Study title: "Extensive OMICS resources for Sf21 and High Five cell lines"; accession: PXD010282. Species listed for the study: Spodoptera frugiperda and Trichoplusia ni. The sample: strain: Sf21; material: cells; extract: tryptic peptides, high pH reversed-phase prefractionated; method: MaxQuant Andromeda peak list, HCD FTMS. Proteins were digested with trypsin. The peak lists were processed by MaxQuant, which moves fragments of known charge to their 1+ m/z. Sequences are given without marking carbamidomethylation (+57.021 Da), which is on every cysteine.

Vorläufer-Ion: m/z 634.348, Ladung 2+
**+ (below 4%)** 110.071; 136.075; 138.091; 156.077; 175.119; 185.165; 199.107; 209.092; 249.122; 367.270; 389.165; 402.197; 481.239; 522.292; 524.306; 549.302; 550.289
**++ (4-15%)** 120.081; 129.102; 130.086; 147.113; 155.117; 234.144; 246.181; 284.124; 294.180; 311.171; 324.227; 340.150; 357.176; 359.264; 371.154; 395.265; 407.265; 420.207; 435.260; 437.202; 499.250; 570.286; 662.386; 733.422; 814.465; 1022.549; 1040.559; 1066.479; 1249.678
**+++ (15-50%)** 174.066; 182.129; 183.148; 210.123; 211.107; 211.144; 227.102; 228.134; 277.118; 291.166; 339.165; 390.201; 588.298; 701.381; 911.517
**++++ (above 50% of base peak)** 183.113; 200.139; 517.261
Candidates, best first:
1. QVEPLLAPEGSK, 0.99
Mods: none | Formula: C56H94N14O19 | Bonds covered: 10 of 11 | Order not fixed by the main ion series: Q1-V2
Fragment matches:
ion	m/z
y_1	147.11
y_2	234.14
y_3	291.17
y_4	420.21
y_5	517.26
y_6	588.30
y_7	701.38
y_8	814.47
y_9	911.52
y_10	1040.56
b_2	228.13
b_3	357.18
y_1-H2O	129.10
y_1-NH3	130.09
y_4-H2O	402.20
y_5-H2O	499.25
y_6-H2O	570.29
y_10-H2O	1022.55
b_2-H2O	210.12
b_2-NH3	211.11
b_3-H2O	339.17
b_3-NH3	340.15
b_4-NH3	437.20
b_5-H2O	549.30
b_5-NH3	550.29
b_6-H2O	662.39
b_7-H2O	733.42
a_2	200.14
int PL-CO	183.15
int EP-CO	199.11
int EP-H2O	209.09
int PL	211.14
int EP	227.10
int PEG	284.12
int PLL	324.23
int PEGS	371.15
int PLLA	395.27